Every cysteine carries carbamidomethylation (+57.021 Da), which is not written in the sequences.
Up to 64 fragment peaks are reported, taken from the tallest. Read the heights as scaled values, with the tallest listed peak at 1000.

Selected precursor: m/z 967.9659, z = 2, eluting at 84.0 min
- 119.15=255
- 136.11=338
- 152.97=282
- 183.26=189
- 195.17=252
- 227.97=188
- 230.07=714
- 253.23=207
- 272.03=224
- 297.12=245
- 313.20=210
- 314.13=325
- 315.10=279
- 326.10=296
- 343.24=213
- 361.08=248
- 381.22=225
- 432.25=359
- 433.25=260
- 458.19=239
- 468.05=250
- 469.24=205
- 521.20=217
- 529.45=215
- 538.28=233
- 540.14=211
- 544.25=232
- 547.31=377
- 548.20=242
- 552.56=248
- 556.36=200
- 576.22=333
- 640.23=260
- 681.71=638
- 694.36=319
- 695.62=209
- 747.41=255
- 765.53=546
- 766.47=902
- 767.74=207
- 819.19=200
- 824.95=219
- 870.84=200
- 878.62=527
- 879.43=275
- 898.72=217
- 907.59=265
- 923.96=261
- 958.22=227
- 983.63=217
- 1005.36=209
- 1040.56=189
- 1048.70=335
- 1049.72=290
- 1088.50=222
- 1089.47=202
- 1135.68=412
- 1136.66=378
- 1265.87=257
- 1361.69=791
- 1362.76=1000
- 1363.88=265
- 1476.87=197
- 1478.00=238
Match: EAASTNPESGLIAFDAWR
Estimated probability: 99%
Other candidates: n/a
Modifications: none | Formula: C85H127N23O29 | Precursor mass error: +0.1 ppm | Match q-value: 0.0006 | Observed mass: 1933.917 Da
Ions assigned:
- 119.15=255 [?]
- 136.11=338 [?]
- 152.97=282 [?]
- 183.26=189 [b2-H2O]
- 195.17=252 [?]
- 227.97=188 [?]
- 230.07=714 [?]
- 253.23=207 [?]
- 272.03=224 [b3]
- 297.12=245 [?]
- 313.20=210 [?]
- 314.13=325 [?]
- 315.10=279 [?]
- 326.10=296 [?]
- 343.24=213 [y2-H2O]
- 361.08=248 [y2]
- 381.22=225 [?]
- 432.25=359 [y3]
- 433.25=260 [?]
- 458.19=239 [?]
- 468.05=250 [?]
- 469.24=205 [?]
- 521.20=217 [?]
- 529.45=215 [?]
- 538.28=233 [?]
- 540.14=211 [?]
- 544.25=232 [?]
- 547.31=377 [y4]
- 548.20=242 [?]
- 552.56=248 [?]
- 556.36=200 [b6-H2O]
- 576.22=333 [?]
- 640.23=260 [?]
- 681.71=638 [y12++]
- 694.36=319 [y5]
- 695.62=209 [?]
- 747.41=255 [y6-H2O]
- 765.53=546 [y6]
- 766.47=902 [?]
- 767.74=207 [?]
- 819.19=200 [?]
- 824.95=219 [?]
- 870.84=200 [?]
- 878.62=527 [y7]
- 879.43=275 [y7 M+1]
- 898.72=217 [?]
- 907.59=265 [?]
- 923.96=261 [?]
- 958.22=227 [?]
- 983.63=217 [?]
- 1005.36=209 [?]
- 1040.56=189 [b11-NH3]
- 1048.70=335 [y9]
- 1049.72=290 [?]
- 1088.50=222 [?]
- 1089.47=202 [?]
- 1135.68=412 [y10]
- 1136.66=378 [?]
- 1265.87=257 [?]
- 1361.69=791 [y12]
- 1362.76=1000 [?]
- 1363.88=265 [?]
- 1476.87=197 [?]
- 1478.00=238 [?]

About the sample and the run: The specimen is from Methylorubrum extorquens PA1. Sample details: strain: PA1; material: bacterial cells. The protease used was trypsin. MS/MS on Orbitrap Fusion, fragmentation by HCD. Fragment masses are of low resolution, good to about 0.5 m/z.